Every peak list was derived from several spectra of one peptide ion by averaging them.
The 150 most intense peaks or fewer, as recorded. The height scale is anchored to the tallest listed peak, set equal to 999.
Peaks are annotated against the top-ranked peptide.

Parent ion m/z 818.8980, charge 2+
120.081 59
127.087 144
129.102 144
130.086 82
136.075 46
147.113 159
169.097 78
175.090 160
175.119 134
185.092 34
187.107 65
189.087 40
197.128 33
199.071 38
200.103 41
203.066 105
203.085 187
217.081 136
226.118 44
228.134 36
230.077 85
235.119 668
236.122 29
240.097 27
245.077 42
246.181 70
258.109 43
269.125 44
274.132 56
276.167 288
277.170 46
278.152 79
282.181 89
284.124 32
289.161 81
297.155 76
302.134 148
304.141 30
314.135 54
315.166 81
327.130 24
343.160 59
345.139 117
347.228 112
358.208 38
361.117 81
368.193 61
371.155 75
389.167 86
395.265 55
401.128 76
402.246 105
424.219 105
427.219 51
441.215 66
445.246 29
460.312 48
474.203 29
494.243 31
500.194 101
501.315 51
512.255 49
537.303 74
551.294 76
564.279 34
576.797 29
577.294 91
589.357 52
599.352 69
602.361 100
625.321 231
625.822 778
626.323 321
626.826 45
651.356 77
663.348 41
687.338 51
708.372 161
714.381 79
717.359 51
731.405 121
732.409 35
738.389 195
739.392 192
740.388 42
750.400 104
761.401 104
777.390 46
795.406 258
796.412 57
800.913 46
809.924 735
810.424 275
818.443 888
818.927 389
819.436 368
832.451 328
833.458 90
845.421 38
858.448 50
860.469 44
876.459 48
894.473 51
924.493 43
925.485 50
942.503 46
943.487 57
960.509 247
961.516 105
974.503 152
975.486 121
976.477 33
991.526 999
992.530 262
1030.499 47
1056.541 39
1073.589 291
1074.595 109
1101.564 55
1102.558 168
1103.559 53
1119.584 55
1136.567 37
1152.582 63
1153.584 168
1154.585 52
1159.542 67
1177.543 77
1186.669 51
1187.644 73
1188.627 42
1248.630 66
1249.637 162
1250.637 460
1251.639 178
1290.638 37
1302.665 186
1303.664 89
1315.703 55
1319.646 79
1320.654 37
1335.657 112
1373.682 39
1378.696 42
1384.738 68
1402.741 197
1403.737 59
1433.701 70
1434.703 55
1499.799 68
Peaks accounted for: 991.526 y9, 992.530 y9 M+1, 795.406 y7, 1102.558 y10-NH3, 708.372 y6, 147.113 y1, 974.503 y9-NH3, 302.134 b3, 129.102 y1-H2O, 345.139 int SEQ, 1335.657 y12, 203.066 b2, 500.194 b5-H2O, 389.167 b4, 130.086 y1-NH3, 278.152 y2, 651.356 y5, 551.294 y10-H2O^2, 371.155 b4-H2O, 441.215 y3, 1248.630 y11, 796.412 y7 M+1, 1101.564 y10-H2O, 1119.584 y10, 1103.559 y10-NH3 M+1, 894.473 y8, 876.459 y8-H2O, 777.390 y7-H2O, 136.075 Imm-Y, 284.124 b3-H2O, 327.130 int SEQ-H2O
Proposed sequence: SDVSEQPVSGPLYMK - 99%
Explained intensity: 22% | Bond coverage: 12 of 14 | Protein match: Xanthine permease XanP (xanP, P0AGM9) | Stretches of unproven order: S1-D2, P11-L12

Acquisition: The sample analysed here came from Escherichia coli. Fragmentation: HCD.